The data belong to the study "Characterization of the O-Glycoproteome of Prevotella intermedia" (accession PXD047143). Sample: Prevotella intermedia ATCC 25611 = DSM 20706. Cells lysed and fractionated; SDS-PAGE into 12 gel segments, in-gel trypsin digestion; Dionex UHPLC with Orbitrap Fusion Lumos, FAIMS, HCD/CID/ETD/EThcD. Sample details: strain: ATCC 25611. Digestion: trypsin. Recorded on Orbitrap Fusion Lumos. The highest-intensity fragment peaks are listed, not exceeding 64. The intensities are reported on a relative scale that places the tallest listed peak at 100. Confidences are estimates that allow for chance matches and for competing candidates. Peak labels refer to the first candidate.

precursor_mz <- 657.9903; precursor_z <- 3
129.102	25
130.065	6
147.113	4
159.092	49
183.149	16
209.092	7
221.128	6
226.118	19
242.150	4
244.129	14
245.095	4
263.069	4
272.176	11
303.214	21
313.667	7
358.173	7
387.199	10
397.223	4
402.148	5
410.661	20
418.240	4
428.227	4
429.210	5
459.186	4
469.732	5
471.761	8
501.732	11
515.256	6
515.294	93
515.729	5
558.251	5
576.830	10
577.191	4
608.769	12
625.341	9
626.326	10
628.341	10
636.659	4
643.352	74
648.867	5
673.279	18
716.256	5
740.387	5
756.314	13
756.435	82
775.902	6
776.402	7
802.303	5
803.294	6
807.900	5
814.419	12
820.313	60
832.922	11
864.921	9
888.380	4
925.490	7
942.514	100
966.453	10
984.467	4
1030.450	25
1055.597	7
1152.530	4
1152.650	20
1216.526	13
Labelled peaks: 147.11: y1 +K, 303.21: y2 +R, 418.24: y3 +D, 515.29: y4 +P, 643.35: y5 +Q, 756.44: y6 +I, 942.51: y7 +W, 471.76: y7++, 1055.60: y8 +L, 1152.65: y9 +P, 576.83: y9++, 807.90: y13++, 864.92: y14++ +N, 244.13: b2 +DK, 358.17: b3 +N, 429.21: b4 +A, 558.25: b5 +E, 673.28: b6 +D, 820.31: b7 +M[Oxidation], 410.66: b7++, 459.19: b8++ +P, 1030.45: b9 +L, 515.73: b9++, 1216.53: b10 +W, 608.77: b10++, 129.10: y1-H2O, 625.34: y5-H2O, 626.33: y5-NH3, 313.67: y5-NH3++, 925.49: y7-NH3, 775.90: y13-CH4SO++, 832.92: y14-CH4SO++, 226.12: b2-H2O, 756.31: b7-CH4SO, 802.30: b7-H2O, 803.29: b7-NH3, 402.15: b7-NH3++, 966.45: b9-CH4SO, 1152.53: b10-CH4SO, 636.66: prec-CH4SO+++, 242.15: internal IQ, 245.10: internal M[Oxidation]P, 263.07: internal DM[Oxidation], 397.22: internal PLW, 428.23: internal WIQ, 159.09: immonium W, 776.40: y13-CH4SO++ 13C
ID: DKNAEDM[Oxidation]PLWIQPDRK
P(correct): 99%
Modifications: oxidation on M7
Calculated mass: 1970.9520 Da
Mass error: -1.5 ppm
Matched intensity: 87%
Bond coverage: 14 of 15
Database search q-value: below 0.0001
Observed mass: 1970.949 Da
Order not shown by the fragments: D1-K2